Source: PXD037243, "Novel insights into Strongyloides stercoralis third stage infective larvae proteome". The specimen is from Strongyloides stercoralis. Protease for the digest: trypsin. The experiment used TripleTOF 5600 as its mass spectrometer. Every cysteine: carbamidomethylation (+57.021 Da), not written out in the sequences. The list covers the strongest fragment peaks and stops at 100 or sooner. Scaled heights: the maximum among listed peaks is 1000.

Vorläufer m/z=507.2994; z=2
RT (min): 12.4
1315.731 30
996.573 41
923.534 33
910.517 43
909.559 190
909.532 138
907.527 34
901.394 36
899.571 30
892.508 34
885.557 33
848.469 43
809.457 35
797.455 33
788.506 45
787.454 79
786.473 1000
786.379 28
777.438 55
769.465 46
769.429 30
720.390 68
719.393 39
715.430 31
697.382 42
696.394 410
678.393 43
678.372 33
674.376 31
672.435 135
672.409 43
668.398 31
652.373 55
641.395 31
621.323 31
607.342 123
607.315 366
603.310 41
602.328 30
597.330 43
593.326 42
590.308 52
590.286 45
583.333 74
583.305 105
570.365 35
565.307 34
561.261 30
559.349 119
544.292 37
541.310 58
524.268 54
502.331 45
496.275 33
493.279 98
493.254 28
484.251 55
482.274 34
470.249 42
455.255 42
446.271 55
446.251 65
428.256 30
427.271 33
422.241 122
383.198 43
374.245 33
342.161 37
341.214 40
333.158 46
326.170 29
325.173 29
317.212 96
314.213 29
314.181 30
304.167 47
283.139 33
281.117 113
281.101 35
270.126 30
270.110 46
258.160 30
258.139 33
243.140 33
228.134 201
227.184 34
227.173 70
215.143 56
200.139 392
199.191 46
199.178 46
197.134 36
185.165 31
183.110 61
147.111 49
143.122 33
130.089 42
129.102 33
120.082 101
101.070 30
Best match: NINLIEAVK (prob. 0.90)
PTMs: none | Formula: C45H80N12O14 | Theoretical neutral mass: 1012.5917 Da | Bond coverage: 6 of 8 | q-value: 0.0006 | Neutral mass: 1012.584 Da | Residues the ladder does not order: I5-E6, A7-V8
Fragment matches: y1 +K (147.111), y3 +AV (317.212), y5 +IE (559.349), y6 +L (672.435), y7 +N (786.473), y8 +I (899.571), b2 +NI (228.134), b4 +NL (455.255), b6 +IE (697.382), y1-H2O (129.102), y4-H2O (428.256), a2 (200.139), a3 (314.181)